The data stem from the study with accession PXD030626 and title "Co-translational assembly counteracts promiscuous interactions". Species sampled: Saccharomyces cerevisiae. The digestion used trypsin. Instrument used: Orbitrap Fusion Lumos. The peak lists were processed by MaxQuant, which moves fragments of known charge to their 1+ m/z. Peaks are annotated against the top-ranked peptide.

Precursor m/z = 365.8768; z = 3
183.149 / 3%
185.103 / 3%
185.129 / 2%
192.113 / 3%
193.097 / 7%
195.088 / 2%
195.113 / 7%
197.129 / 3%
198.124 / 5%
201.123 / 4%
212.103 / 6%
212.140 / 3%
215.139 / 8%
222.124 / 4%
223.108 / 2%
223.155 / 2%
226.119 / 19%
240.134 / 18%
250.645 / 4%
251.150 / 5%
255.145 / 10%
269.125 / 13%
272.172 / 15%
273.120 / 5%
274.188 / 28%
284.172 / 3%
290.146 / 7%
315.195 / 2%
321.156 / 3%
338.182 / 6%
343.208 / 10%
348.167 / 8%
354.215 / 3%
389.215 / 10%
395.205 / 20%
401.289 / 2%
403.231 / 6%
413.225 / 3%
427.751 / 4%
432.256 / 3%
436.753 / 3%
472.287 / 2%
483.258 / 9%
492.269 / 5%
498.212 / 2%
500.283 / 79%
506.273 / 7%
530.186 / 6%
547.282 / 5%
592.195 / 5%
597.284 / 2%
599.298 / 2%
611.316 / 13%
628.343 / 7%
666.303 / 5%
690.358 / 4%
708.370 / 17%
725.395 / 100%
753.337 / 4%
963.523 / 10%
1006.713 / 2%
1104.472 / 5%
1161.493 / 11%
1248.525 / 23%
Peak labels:
mz,ion
290.146,y2
403.231,y3
500.283,y4
250.645,y4(2+)
628.343,y5
725.395,y6
273.120,y2-NH3
483.258,y4-NH3
611.316,y5-NH3
708.370,y6-NH3
215.139,a2
198.124,int(PQ-CO)
226.119,int(PQ)
354.215,int(KPQ)
Peptide matches: {"LEKPQPLDR": "almost certain"}
Modifications: none
Explained intensity: 47%
Bond coverage: 5 of 8
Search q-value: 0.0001
Residues whose order the peaks leave open: L1-K3, D8-R9